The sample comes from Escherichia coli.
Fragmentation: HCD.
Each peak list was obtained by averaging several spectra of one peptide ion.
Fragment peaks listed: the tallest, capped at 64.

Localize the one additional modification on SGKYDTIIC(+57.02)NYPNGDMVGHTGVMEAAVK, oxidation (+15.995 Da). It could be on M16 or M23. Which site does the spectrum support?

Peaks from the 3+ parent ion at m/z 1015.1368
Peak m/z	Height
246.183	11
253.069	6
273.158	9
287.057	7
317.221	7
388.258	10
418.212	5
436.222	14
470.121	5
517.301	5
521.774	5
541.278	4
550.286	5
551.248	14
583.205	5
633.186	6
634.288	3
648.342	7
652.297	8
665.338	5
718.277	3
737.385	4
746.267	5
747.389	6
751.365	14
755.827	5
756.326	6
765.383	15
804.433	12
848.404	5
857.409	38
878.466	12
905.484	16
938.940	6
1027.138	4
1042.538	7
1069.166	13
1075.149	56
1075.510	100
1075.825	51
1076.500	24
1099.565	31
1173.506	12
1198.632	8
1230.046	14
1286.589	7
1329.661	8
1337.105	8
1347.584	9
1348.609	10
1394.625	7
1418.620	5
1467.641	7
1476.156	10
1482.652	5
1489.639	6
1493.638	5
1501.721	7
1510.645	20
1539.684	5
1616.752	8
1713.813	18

Site = M16; peptide = SGKYDTIIC(+57.02)NYPNGDM(+15.99)VGHTGVMEAAVK. Ion(s) y8 at 804.433, y9 at 905.484 and y11 at 1099.565: match for M16, no match for M23.

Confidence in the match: highly likely
Also possible: SGKYDTIIC(+57.02)NYP(+15.99)NGDMVGHTGVMEAAVK - less likely
Annotated peaks (best match): 246.183 = y2 | 273.158 = b3 | 317.221 = y3 | 388.258 = y4 | 418.212 = b4-18 | 436.222 = b4 | 517.301 = y5 | 521.774 = y10(2+) | 541.278 = y11-18(2+) | 550.286 = y11(2+) | 551.248 = b5 | 634.288 = b6-18 | 648.342 = y6 | 652.297 = b6 | 737.385 = a7 | 765.383 = b7 | 804.433 = y8 | 878.466 = b8 | 905.484 = y9 | 1042.538 = y10 | 1099.565 = y11 | 1198.632 = y12